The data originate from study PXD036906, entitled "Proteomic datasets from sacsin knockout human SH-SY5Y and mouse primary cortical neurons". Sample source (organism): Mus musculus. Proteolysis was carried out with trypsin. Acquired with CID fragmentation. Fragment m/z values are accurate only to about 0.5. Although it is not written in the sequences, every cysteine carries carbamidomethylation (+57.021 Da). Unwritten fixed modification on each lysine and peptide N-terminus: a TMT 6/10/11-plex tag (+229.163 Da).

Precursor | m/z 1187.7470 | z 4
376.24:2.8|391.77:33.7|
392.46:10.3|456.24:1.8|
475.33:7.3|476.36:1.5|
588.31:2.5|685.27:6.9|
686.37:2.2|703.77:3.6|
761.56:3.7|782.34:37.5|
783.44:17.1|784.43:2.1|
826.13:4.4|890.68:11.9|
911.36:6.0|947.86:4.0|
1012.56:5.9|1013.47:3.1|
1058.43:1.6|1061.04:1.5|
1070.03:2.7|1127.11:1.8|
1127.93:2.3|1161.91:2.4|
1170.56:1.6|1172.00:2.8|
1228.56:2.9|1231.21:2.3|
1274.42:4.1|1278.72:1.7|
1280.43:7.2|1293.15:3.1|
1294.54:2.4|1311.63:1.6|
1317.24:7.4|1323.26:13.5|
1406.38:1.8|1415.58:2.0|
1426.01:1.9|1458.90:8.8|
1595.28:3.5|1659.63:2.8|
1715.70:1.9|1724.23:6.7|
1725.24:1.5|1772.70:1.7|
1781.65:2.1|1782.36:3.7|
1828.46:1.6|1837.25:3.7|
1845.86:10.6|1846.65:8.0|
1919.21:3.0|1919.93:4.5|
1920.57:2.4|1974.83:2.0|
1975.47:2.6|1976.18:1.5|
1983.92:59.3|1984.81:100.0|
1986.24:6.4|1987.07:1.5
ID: KEDSDEDEDEEDEDDSDEDEDDEEEDEFEPPIVK (secure)
PTMs: only the fixed ones; Formula: C185[13C]12H290N39[15N]3O93; Mass error: +0.4 ppm; Matched intensity: 48%; Source protein: Nucleolin (Ncl, P09405); Neutral mass: 4746.959 Da; Stretches of unproven order: K1-E8, D9-E11, D15-D17, D19-E20, D21-E27
What each peak is: y1 +K 376.24, y2 +V 475.33, y3 +I 588.31, y4 +P 685.27, y5 +P 782.34, y5++ 391.77, y6 +E 911.36, y7 +F 1058.43, y14 1919.93, b8++ 703.77, b11++ +DEE 890.68, b12++ +D 947.86, b13++ +E 1012.56, b14++ +D 1070.03, b17++ +DSD 1228.56, b18++ +E 1293.15, b27++ 1845.86, b28++ +F 1919.21, b29++ +E 1983.92, y2 13C 476.36, y4 13C 686.37, y5 13C 783.44